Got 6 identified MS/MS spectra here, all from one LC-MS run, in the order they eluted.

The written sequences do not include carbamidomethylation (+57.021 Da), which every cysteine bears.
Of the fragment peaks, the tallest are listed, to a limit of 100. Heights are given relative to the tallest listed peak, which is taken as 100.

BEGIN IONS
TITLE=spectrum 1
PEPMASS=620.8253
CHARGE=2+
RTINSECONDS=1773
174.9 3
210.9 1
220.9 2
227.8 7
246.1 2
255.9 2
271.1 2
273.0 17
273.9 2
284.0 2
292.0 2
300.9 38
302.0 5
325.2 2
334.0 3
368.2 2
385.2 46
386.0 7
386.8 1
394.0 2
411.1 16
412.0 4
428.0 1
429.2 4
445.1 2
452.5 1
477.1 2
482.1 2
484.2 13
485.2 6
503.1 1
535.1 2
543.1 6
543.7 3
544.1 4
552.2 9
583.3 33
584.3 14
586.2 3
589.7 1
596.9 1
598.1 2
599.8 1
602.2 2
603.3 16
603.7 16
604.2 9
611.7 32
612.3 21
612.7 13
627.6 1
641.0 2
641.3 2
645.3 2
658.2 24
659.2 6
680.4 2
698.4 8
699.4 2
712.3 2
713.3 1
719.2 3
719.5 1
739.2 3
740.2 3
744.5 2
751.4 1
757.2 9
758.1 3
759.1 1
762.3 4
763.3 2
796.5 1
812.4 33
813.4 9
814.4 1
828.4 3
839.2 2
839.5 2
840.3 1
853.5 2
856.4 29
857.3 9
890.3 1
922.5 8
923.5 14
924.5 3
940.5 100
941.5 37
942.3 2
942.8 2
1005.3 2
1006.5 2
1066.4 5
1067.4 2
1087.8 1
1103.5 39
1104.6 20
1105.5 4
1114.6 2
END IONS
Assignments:
| m/z | ion |
|---|---|
| 174.9 | y1 +R |
| 385.2 | y3 +PL |
| 484.2 | y4 +V |
| 583.3 | y5 +V |
| 698.4 | y6 +D |
| 812.4 | y7 +N |
| 940.5 | y8 +Q |
| 1103.5 | y9 +Y |
| 552.2 | y9^2 |
| 300.9 | b2 +HY |
| 429.2 | b3 +Q |
| 543.1 | b4 +N |
| 658.2 | b5 +D |
| 757.2 | b6 +V |
| 856.4 | b7 +V |
| 1066.4 | b9 +PL |
| 271.1 | y2-NH3 |
| 368.2 | y3-NH3 |
| 680.4 | y6-H2O |
| 922.5 | y8-H2O |
| 411.1 | b3-H2O |
| 739.2 | b6-H2O |
| 740.2 | b6-NH3 |
| 273.0 | a2 |
| 828.4 | a7 |
| 611.7 | prec-H2O^2 |
| 386.0 | y3 iso1 |
| 584.3 | y5 iso1 |
| 659.2 | b5 iso1 |
| 699.4 | y6 iso1 |
| 758.1 | b6 iso1 |
| 813.4 | y7 iso1 |
| 857.3 | b7 iso1 |
| 941.5 | y8 iso1 |
| 1067.4 | b9 iso1 |
| 1104.6 | y9 iso1 |
Best candidate: HYQNDVVPLR
ID confidence: 0.99
Could also be: none close
Modified residues: none
Mass error: +0.0 ppm
Explained intensity: 74%
Precursor neutral mass: 1239.636 Da
Order taken from the database: P8-L9

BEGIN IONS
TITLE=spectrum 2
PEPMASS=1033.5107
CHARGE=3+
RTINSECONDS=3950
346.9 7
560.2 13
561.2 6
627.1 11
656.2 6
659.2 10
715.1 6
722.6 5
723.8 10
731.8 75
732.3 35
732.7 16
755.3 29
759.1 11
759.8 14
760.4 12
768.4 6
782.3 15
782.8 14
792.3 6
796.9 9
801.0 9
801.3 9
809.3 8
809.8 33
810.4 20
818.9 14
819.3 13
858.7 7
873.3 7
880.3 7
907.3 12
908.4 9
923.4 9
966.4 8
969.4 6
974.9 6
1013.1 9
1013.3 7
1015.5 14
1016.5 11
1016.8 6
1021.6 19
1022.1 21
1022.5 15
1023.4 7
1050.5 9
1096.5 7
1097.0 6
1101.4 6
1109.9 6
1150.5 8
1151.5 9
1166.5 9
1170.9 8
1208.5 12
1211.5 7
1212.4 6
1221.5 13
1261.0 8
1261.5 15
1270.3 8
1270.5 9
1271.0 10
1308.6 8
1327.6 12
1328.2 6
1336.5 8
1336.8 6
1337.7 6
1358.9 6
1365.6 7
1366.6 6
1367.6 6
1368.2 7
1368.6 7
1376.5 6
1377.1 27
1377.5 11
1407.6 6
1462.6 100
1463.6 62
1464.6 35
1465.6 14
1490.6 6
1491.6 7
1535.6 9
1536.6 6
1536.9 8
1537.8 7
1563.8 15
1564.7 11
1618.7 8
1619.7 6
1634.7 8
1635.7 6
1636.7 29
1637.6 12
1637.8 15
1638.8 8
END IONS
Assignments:
| m/z | ion |
|---|---|
| 346.9 | y3 +GDR |
| 560.2 | y5 +NV |
| 659.2 | y6 +V |
| 760.4 | y7 +T |
| 907.3 | y8 +F |
| 1150.5 | y10 +QD |
| 1221.5 | y11 +A |
| 1365.6 | y13 +GS |
| 1462.6 | y14 +P |
| 731.8 | y14^2 |
| 1563.8 | y15 +T |
| 782.3 | y15^2 |
| 1634.7 | y16 +A |
| 1109.9 | y24^2 |
| 1166.5 | y25^2 +L |
| 880.3 | b9 |
| 1050.5 | b11 +GL |
| 1208.5 | b13 +GT |
| 1336.5 | b15 +GA |
| 1535.6 | b18 +GAA |
| 768.4 | b18^2 |
| 1636.7 | b19 +T |
| 818.9 | b19^2 |
| 974.9 | b23^2 |
| 1096.5 | b25^2 +QD |
| 1270.5 | b28^2 +FTV |
| 1327.6 | b29^2 +N |
| 1377.1 | b30^2 +V |
| 723.8 | b17-H2O^2 |
| 809.8 | b19-H2O^2 |
| 1211.5 | b27-H2O^2 |
| 1367.6 | b30-H2O^2 |
| 759.8 | b18-NH3^2 or b18-H2O^2 |
| 966.4 | b23-NH3^2 or b23-H2O^2 |
| 1261.5 | b28-NH3^2 or b28-H2O^2 |
| 1308.6 | y12 or a15 |
| 561.2 | y5 iso1 |
| 908.4 | y8 iso1 |
| 1366.6 | y13 iso1 |
| 1463.6 | y14 iso1 |
| 1536.6 | b18 iso1 |
| 1564.7 | y15 iso1 |
| 1635.7 | y16 iso1 |
| 1637.6 | b19 iso1 |
Best candidate: KPPNSAGDLGLGTGAGAATPGSAQDFTVNVGDR
ID confidence: 0.99
Could also be: none close
Modified residues: none
Mass error: +1.2 ppm
Explained intensity: 54%
Precursor neutral mass: 3097.510 Da
Order taken from the database: K1-D8, G10-L11, G12-T13, G14-A15, G16-A17, G21-S22, Q24-D25, G31-R33

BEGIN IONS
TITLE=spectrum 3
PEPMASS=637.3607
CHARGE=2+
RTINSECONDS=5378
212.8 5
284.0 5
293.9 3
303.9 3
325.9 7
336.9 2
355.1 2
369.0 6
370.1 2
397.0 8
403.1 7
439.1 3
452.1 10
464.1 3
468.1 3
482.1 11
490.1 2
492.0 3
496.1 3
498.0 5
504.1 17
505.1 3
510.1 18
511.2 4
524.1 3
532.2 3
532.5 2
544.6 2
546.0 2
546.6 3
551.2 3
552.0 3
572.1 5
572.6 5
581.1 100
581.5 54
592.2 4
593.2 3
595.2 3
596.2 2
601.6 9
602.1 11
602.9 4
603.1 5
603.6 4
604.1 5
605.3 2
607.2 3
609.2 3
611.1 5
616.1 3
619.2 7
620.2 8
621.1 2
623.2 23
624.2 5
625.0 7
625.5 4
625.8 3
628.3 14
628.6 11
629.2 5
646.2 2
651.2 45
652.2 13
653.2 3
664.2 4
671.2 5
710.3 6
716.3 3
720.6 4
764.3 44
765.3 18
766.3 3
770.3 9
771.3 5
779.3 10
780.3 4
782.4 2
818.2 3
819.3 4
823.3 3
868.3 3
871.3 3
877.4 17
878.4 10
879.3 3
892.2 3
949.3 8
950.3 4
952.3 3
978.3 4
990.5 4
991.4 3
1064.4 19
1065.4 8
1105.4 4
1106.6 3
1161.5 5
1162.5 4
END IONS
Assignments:
| m/z | ion |
|---|---|
| 303.9 | y2 +ER |
| 403.1 | y3 +V |
| 504.1 | y4 +T |
| 651.2 | y5 +F |
| 764.3 | y6 +L |
| 877.4 | y7 +L |
| 990.5 | y8 +L |
| 1105.4 | y9 +D |
| 601.6 | y10^2 +P |
| 284.0 | b3 +APD |
| 397.0 | b4 +L |
| 510.1 | b5 +L |
| 623.2 | b6 +L |
| 770.3 | b7 +F |
| 871.3 | b8 +T |
| 628.3 | prec-H2O^2 |
| 505.1 | y4 iso1 |
| 511.2 | b5 iso1 |
| 624.2 | b6 iso1 |
| 652.2 | y5 iso1 |
| 765.3 | y6 iso1 |
| 771.3 | b7 iso1 |
| 878.4 | y7 iso1 |
| 991.4 | y8 iso1 |
| 1106.6 | y9 iso1 |
Best candidate: APDLLLFTVER
ID confidence: 0.99
Could also be: none close
Modified residues: none
Mass error: -0.7 ppm
Explained intensity: 38%
Precursor neutral mass: 1272.707 Da
Order taken from the database: E10-R11

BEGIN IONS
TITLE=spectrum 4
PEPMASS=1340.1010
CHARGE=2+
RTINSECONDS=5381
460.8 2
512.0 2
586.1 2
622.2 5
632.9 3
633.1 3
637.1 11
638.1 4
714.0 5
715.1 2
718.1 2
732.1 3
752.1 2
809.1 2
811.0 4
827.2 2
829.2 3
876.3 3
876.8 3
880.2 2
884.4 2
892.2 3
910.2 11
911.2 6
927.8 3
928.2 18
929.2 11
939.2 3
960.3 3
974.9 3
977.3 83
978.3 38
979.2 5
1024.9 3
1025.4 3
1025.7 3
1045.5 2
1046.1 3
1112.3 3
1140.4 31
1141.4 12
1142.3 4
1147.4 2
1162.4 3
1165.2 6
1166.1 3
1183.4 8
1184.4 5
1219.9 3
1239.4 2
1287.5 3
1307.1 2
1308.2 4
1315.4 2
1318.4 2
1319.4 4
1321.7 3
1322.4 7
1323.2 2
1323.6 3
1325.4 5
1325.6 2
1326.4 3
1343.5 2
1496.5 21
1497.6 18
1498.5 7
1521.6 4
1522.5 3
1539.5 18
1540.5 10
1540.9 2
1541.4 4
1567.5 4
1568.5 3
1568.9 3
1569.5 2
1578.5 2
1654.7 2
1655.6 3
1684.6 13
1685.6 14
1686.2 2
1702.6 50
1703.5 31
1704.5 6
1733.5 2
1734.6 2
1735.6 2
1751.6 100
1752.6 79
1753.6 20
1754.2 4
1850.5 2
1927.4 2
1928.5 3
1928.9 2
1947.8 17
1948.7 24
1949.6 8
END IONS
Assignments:
| m/z | ion |
|---|---|
| 637.1 | y4 |
| 752.1 | y5 +D |
| 880.2 | y7 +GA |
| 977.3 | y8 +P |
| 1140.4 | y9 +Y |
| 1239.4 | y10 +V |
| 1496.5 | y12 +CP |
| 1567.5 | y13 +A |
| 1654.7 | y14 +S |
| 1751.6 | y15 +P |
| 876.3 | y15^2 |
| 1947.8 | y17 +PV |
| 1024.9 | y18^2 +T |
| 732.1 | b7 |
| 829.2 | b8 +P |
| 928.2 | b9 +V |
| 1025.4 | b10 +P |
| 1112.3 | b11 +S |
| 1183.4 | b12 +A |
| 1343.5 | b13 +C |
| 1539.5 | b15 +PV |
| 1702.6 | b16 +Y |
| 960.3 | y8-NH3 |
| 1318.4 | y11-H2O |
| 1319.4 | y11-NH3 |
| 714.0 | b7-H2O |
| 910.2 | b9-H2O |
| 1325.4 | b13-H2O |
| 1521.6 | b15-H2O |
| 1684.6 | b16-H2O |
| 1315.4 | a13 |
| 638.1 | y4 iso1 |
| 929.2 | b9 iso1 |
| 978.3 | y8 iso1 |
| 1141.4 | y9 iso1 |
| 1184.4 | b12 iso1 |
| 1497.6 | y12 iso1 |
| 1522.5 | b15-H2O iso1 |
| 1540.5 | b15 iso1 |
| 1568.5 | y13 iso1 |
| 1655.6 | y14 iso1 |
| 1685.6 | b16-H2O iso1 |
| 1703.5 | b16 iso1 |
| 1752.6 | y15 iso1 |
| 1948.7 | y17 iso1 |
Best candidate: VATDEDTPVPSACPVYPGADWFER
ID confidence: 0.99
Could also be: none close
Modified residues: only the fixed ones
Mass error: -3.1 ppm
Explained intensity: 78%
Precursor neutral mass: 2678.187 Da
Order taken from the database: V1-D6, G18-A19, W21-R24

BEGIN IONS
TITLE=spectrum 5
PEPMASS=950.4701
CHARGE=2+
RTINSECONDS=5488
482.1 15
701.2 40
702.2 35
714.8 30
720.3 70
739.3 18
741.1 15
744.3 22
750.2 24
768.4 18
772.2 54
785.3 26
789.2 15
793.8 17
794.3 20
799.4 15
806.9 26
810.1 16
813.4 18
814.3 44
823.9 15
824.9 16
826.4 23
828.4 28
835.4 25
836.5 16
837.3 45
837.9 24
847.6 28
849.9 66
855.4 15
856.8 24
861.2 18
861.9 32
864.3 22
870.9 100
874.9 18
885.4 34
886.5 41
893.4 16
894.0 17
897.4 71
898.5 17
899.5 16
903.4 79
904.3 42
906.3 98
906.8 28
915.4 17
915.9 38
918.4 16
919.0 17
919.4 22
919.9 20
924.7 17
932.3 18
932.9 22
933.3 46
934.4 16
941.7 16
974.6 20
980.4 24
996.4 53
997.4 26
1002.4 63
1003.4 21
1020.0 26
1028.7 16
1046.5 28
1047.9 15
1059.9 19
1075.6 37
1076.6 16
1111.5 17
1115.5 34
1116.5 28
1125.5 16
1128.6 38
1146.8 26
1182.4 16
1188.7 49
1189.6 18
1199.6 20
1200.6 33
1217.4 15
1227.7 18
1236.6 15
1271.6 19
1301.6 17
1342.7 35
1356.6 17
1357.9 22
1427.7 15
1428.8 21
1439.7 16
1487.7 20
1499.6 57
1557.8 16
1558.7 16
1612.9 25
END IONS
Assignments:
| m/z | ion |
|---|---|
| 701.2 | y6 |
| 772.2 | y7 +A |
| 903.4 | y8 +M |
| 1002.4 | y9 +V |
| 1115.5 | y10 +L |
| 1356.6 | y12 +QL |
| 1427.7 | y13 +A |
| 714.8 | y13^2 |
| 893.4 | y16^2 +PNF |
| 785.3 | b7 |
| 1128.6 | b10 +LVM |
| 1199.6 | b11 +A |
| 1428.8 | b13 +ND |
| 768.4 | b7-NH3 |
| 980.4 | b9-NH3 |
| 1111.5 | b10-NH3 |
| 1557.8 | b14 or y14-NH3 |
| 941.7 | prec-H2O^2 |
| 904.3 | y8 iso1 |
| 1003.4 | y9 iso1 |
| 1116.5 | y10 iso1 |
Best candidate: NPNFAQLLVMANDEPAR
ID confidence: 0.99
Could also be: none close
Modified residues: none
Mass error: -2.8 ppm
Explained intensity: 23%
Precursor neutral mass: 1898.926 Da
Order taken from the database: P2-F4, Q6-L7, N12-D13, E14-R17

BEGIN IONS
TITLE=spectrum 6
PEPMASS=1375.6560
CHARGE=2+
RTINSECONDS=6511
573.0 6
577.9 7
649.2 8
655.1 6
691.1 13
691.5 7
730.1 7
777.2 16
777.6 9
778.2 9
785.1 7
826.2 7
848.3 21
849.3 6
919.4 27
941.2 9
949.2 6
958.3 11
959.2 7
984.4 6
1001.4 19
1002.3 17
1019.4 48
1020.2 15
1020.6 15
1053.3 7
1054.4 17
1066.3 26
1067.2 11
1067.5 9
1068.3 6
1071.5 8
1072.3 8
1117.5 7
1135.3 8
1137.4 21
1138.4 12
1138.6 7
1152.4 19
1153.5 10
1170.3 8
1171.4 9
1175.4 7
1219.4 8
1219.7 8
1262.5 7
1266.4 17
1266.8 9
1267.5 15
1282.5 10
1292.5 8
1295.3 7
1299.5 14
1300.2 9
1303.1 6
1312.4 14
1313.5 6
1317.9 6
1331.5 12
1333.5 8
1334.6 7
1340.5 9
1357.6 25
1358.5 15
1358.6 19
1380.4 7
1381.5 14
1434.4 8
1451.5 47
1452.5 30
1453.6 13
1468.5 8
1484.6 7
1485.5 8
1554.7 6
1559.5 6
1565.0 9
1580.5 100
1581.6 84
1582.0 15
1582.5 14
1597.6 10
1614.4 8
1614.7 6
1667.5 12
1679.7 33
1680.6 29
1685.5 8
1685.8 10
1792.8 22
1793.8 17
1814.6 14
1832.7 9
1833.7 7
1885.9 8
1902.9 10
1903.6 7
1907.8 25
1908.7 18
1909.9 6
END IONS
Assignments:
| m/z | ion |
|---|---|
| 649.2 | y6 |
| 777.2 | y7 +Q |
| 848.3 | y8 +A |
| 919.4 | y9 +A |
| 1066.3 | y10 +F |
| 1137.4 | y11 +A |
| 1266.4 | y12 +E |
| 1380.4 | y13 +N |
| 1451.5 | y14 +A |
| 1580.5 | y15 +E |
| 1679.7 | y16 +V |
| 1792.8 | y17 +L |
| 1907.8 | y18 +D |
| 730.1 | b7 |
| 958.3 | b9 +LD |
| 1071.5 | b10 +L |
| 1299.5 | b12 +VE |
| 1484.6 | b14 +AN |
| 826.2 | b8-NH3 |
| 941.2 | b9-NH3 |
| 1053.3 | b10-H2O |
| 1054.4 | b10-NH3 |
| 1152.4 | b11-H2O |
| 1282.5 | b12-NH3 |
| 1814.6 | b17-NH3 |
| 849.3 | y8 iso1 |
| 959.2 | b9 iso1 |
| 1067.2 | y10 iso1 |
| 1138.4 | y11 iso1 |
| 1153.5 | b11-H2O iso1 |
| 1452.5 | y14 iso1 |
| 1581.6 | y15 iso1 |
| 1680.6 | y16 iso1 |
| 1793.8 | y17 iso1 |
| 1908.7 | y18 iso1 |
Best candidate: AGWSVNDLDLVEANEAFAAQACAVTK
ID confidence: 0.99
Could also be: none close
Modified residues: only the fixed ones
Mass error: -1.6 ppm
Explained intensity: 52%
Precursor neutral mass: 2749.297 Da
Order taken from the database: A1-D7, A21-K26

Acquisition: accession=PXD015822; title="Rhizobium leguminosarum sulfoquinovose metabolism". The biological material was derived from Rhizobium cf. leguminosarum. Experimental condition: material: whole cell lysate; treatment: sulfoquinovose. Proteins were subjected to digestion with trypsin. The spectra come from LTQ Orbitrap Elite, and fragmentation was by CID. The fragment scans are low resolution (about ±0.5 m/z).